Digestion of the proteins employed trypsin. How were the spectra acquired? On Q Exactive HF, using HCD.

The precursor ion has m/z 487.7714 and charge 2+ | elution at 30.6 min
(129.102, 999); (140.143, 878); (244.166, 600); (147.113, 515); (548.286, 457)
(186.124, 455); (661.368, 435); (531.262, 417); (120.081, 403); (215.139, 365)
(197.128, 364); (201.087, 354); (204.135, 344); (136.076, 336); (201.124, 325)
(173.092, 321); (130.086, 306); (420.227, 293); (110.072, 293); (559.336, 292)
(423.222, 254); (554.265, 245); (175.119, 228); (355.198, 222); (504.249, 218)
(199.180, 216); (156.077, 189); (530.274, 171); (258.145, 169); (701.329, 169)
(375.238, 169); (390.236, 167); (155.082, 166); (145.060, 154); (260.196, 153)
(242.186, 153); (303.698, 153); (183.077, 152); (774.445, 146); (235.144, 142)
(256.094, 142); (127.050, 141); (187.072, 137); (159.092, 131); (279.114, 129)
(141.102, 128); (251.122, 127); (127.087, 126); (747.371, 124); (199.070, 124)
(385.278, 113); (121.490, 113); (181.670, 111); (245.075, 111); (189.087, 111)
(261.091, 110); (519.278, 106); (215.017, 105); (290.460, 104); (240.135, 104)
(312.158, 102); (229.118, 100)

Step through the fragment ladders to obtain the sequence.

With m/z 487.7714 and charge 2+, the precursor has a neutral mass of 973.528 Da.

y series, C-terminal end first, starting from the mass of water plus a proton (19.018):
y1 147.113: +128.095 = K
y2 260.196: +113.083 = L/I
y3 420.227: +160.031 = C(+57.02)
y4 548.286: +128.059 = Q
y5 661.368: +113.082 = L/I
From the final y ion to the full peptide (MH+): 313.17 = a gap, left open

Partial sequence: [313.17]LQC[Carbamidomethyl]LK. Read L as L or I.

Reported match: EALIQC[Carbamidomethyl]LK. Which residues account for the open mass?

Gap 313.17 -> EAL (313.164)
Calculated mass 973.527 Da; observed 973.528 Da.

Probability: 0.99
Matched peaks:
- 147.113: y1
- 260.196: y2
- 420.227: y3
- 548.286: y4
- 661.368: y5
- 201.087: b2
- 129.102: y1-H2O
- 130.086: y1-NH3
- 242.186: y2-H2O
- 530.274: y4-H2O
- 531.262: y4-NH3
- 183.077: b2-H2O
- 173.092: a2